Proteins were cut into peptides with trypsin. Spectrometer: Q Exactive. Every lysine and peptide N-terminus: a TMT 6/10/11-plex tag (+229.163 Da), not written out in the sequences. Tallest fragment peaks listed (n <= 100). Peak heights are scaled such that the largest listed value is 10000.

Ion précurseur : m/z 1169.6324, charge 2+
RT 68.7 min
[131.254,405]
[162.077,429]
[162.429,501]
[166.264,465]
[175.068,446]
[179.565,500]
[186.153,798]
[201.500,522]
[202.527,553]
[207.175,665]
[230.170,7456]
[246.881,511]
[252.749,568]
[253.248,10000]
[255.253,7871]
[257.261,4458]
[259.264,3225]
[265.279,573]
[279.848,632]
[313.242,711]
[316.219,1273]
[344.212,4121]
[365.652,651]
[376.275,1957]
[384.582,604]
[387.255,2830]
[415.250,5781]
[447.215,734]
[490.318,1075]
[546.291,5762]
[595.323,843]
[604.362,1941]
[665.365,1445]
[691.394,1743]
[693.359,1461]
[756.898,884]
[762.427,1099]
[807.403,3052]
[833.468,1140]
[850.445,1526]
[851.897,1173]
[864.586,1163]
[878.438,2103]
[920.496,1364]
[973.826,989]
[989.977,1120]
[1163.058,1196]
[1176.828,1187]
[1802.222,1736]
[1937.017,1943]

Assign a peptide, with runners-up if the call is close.
NAMFGGAVTGALVSAASNNK - 0.99

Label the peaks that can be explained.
{"intact tag": 230.170, "a1": 316.219, "b1": 344.212, "y1": 376.275, "a2": 387.255, "b2": 415.250, "y2": 490.318, "b3": 546.291, "y3": 604.362, "a4": 665.365, "y4": 691.394, "b4": 693.359, "y5": 762.427, "b6": 807.403, "y6": 833.468, "a7": 850.445, "b7": 878.438, "y7": 920.496}

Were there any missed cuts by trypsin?
Zero missed sites.

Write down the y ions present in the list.
y1, y2, y3, y4, y5, y6 and y7.

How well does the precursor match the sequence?
From the calculated m/z, 1169.6331, an error of -0.6 ppm follows.